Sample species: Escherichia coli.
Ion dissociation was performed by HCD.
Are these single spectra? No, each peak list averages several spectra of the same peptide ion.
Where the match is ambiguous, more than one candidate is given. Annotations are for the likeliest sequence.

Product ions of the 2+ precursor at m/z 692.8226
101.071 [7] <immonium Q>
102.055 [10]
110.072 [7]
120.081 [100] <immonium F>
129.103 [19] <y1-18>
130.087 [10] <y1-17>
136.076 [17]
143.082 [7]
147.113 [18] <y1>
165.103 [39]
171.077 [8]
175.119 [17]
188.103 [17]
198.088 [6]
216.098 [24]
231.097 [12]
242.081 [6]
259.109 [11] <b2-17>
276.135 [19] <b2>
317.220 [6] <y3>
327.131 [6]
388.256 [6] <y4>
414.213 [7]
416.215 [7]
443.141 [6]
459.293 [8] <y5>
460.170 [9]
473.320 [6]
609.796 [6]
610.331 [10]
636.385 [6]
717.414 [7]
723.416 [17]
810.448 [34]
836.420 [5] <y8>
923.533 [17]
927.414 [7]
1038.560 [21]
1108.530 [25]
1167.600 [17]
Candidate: FQDGTDFN[+0.9840]AAAVK
Confidence: 99%
Backbone bonds with an ion: 6 of 12 | Order taken from the database: F1-Q2, D3-T5, D6-N8, A11-V12